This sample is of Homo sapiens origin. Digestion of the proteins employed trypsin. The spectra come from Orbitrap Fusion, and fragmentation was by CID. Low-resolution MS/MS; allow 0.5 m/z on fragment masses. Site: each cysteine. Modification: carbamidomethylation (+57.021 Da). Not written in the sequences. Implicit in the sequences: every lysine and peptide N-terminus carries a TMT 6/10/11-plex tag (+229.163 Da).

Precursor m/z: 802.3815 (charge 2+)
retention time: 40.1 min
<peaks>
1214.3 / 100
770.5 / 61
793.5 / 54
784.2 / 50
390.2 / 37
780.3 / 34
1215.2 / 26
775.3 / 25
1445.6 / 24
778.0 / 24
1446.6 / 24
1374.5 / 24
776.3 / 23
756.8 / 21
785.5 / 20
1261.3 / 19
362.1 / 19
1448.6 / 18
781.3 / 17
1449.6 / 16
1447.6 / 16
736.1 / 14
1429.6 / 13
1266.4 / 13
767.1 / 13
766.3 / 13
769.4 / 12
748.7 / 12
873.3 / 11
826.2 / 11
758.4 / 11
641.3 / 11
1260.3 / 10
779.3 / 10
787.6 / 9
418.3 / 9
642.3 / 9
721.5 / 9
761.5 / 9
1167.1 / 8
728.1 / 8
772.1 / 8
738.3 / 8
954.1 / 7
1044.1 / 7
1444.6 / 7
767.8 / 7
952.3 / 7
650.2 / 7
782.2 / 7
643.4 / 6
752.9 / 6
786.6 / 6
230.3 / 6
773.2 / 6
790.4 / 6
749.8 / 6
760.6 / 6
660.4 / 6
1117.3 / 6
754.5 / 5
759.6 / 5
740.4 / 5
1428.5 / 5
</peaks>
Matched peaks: a1 at 362.1, b1 at 390.2, b3 at 650.2, y6 at 769.4, b4 at 778.0, precursor-H2O^2 at 793.5, y7 at 826.2, y9 at 1117.3, y10 at 1214.3, y10 isotope at 1215.2, b9 at 1266.4, b10 at 1429.6
Matches:
#1 CPYQGCTAVYR (prob. 99%)
Backbone bonds with an ion: 7 of 10; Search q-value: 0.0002; Protein match: Zinc finger protein 276 (ZNF276, Q8N554); Taxon: Homo sapiens; Observed mass: 1602.748 Da